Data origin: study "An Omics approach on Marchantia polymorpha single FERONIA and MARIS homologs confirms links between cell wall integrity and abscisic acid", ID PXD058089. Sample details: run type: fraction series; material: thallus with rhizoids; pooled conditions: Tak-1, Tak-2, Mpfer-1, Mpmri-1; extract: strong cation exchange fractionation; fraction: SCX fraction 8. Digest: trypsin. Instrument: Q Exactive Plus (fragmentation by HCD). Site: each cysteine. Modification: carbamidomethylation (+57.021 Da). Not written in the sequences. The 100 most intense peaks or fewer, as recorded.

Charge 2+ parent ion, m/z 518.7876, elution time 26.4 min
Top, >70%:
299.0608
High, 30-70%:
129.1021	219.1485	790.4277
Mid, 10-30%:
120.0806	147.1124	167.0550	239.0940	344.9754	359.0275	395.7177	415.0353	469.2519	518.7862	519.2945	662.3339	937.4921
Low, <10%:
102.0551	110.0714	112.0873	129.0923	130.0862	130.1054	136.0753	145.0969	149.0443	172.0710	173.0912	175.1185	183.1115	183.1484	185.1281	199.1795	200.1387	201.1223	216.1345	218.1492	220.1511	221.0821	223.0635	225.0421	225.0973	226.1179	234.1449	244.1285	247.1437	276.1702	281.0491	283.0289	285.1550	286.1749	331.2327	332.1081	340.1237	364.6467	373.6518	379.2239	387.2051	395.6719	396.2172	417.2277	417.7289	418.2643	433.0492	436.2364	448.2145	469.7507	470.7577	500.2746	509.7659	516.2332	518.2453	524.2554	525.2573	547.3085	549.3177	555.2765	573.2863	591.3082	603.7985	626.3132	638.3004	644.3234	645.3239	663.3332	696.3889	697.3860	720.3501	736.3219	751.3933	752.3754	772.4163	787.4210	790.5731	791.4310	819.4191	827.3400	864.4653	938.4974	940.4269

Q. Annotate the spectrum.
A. y1 147.1124, y2 218.1492, y3 331.2327, y4 418.2643, y5 547.3085, y6 662.3339, y7 790.4277, y7^2+ 395.7177, y8 937.4921, y8^2+ 469.2519, b2 247.1437, b7 819.4191, y1-H2O 129.1021, y1-NH3 130.0862, y2-H2O 200.1387, y2-NH3 201.1223, y6-H2O 644.3234, y7-H2O 772.4163, y7-NH3^2+ 387.2051, a2 219.1485, a7 791.4310, precursor^2+ 518.7862, internal DES 332.1081, Imm-E 102.0551, Imm-F 120.0806, y1-H2O iso1 130.1054, a2 iso1 220.1511, y7^2+ iso1 396.2172, y8^2+ iso1 469.7507, y6-H2O iso1 645.3239, y6 iso1 663.3332, y8 iso1 938.4974

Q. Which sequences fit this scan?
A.
1. VFKDESLAK (confidence 0.99)

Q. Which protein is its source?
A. Uncharacterized protein (AXG93_3556s1030, A0A176WJB8), residues 1162 to 1170.

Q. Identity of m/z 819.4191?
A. At m/z 819.4191 the ion is b7, which denotes the first 7 residues (VFKDESL), charge 1+.

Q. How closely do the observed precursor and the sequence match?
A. Calculated m/z 518.7873 implies an error of +0.6 ppm.

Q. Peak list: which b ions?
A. b2 and b7.